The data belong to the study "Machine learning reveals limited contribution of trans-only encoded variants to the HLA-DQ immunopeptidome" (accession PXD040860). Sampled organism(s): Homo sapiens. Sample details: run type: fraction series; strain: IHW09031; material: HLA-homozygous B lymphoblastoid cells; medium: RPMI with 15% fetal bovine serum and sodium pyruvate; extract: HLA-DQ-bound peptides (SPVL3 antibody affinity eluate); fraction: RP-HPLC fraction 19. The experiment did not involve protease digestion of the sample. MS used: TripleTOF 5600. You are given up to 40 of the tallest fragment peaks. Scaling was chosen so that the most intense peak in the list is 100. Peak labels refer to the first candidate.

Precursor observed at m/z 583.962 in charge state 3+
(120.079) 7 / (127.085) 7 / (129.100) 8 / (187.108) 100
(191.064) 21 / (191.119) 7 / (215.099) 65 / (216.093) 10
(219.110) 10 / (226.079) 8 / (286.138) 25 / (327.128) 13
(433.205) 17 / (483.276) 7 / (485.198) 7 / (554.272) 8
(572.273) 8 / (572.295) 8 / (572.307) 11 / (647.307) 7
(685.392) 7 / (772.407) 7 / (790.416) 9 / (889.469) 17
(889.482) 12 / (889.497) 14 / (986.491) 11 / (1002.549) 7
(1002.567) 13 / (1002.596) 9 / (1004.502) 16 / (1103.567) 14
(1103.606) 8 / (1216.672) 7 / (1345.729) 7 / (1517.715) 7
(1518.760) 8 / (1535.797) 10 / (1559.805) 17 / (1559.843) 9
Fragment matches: 191.064 [y2 +DG], 647.307 [y6], 1535.797 [y14], 215.099 [b2 +DV], 286.138 [b3 +A], 433.205 [b4 +F], 1004.502 [b9], 1103.567 [b10 +V], 1216.672 [b11 +I], 1559.805 [b14 +QNT], 1517.715 [y14-H2O], 1518.760 [y14-NH3], 986.491 [b9-H2O], 187.108 [a2], 191.119 [int(AF-CO)], 216.093 [int(NT)], 219.110 [int(AF)], 120.079 [immonium F]
Call: DVAFVKDQTVIQNTDG (0.90)
Mods: none
Molecular formula: C75H120N20O28
Calculated monoisotopic mass: 1748.8581 Da
Bond coverage: 7 of 15
Species: Bos taurus
Residues whose order the peaks leave open: D1-V2, V5-T9, Q12-T14, D15-G16